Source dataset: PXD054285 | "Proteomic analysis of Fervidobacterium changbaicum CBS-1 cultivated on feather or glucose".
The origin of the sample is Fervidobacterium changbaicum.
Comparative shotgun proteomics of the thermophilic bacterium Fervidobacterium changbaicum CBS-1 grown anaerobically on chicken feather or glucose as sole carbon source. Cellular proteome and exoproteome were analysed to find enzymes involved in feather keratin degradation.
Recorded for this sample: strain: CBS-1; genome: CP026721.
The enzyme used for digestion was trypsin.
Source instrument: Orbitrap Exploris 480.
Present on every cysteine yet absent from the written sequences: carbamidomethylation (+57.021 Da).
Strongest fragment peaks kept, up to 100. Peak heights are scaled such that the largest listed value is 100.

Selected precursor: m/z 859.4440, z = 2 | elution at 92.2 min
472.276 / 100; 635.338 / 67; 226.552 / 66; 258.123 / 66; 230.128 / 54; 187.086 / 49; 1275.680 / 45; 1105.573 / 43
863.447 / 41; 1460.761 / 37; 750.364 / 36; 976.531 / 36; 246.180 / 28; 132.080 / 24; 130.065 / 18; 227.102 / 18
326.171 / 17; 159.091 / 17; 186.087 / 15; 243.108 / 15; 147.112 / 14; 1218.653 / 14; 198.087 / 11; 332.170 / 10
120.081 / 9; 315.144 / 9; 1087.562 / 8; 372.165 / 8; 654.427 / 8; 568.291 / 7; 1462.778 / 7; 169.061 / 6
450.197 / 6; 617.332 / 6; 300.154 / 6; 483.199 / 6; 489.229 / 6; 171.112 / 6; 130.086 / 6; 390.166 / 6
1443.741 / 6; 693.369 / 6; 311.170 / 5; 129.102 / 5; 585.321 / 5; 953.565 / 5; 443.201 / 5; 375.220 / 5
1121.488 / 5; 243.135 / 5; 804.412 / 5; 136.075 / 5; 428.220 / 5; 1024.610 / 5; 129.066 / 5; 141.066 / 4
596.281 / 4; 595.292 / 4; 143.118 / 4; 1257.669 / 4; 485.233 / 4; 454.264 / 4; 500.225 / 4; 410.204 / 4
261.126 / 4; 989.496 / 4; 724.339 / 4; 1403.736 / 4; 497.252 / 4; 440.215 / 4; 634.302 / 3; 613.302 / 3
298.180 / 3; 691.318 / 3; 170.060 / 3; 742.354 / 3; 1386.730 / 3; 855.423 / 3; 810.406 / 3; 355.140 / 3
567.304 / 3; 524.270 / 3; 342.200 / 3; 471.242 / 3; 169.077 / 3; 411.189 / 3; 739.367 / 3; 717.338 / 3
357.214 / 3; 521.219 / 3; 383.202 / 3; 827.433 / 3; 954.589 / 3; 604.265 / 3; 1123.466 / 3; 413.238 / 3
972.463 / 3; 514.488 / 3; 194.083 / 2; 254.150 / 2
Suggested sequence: AWGQGLELLDYPEVK
Posterior probability: 99%
Other contenders: none found
Modifications: none
Formula: C80H120N18O24
Monoisotopic mass: 1716.8723 Da
Mass error: +0.7 ppm
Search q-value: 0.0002
Protein: DUF4438 domain-containing protein (CBS1_09880, A0AAE5XDD6)
Observed mass: 1716.873 Da
Residues the ladder does not order: A1-W2
Explained peaks: y1-H2O at 129.102, y1-NH3 at 130.086, imm(Y) at 136.075, internal GL-CO at 143.118, y1 at 147.112, imm(W) at 159.091, internal GL at 171.112, internal GQ at 186.087, internal PE at 227.102, a2 at 230.128, internal GQG at 243.108, internal LE at 243.135, y2 at 246.180, b2 at 258.123, internal GLE at 300.154, b3 at 315.144, internal PEV at 326.171, internal LLD at 342.200, y3-H2O at 357.214, internal WGQ at 372.165, y3 at 375.220, internal YPE at 390.166, internal GLEL at 413.238, b4 at 443.201, y4-H2O at 454.264, internal ELLD at 471.242, y4 at 472.276, b5-NH3 at 483.199, internal LDYP at 489.229, b5 at 500.225, b6-H2O at 595.292, b6-NH3 at 596.281, b6 at 613.302, y5-H2O at 617.332, y5 at 635.338, y12-H2O++ at 693.369, b7-H2O at 724.339, b7 at 742.354, y6 at 750.364, a8 at 827.433, b8 at 855.423, y7 at 863.447, y8 at 976.531, y9-H2O at 1087.562, y9 at 1105.573, y10 at 1218.653, y11-H2O at 1257.669, y11 at 1275.680, y12 at 1403.736, y13-NH3 at 1443.741, y13 at 1460.761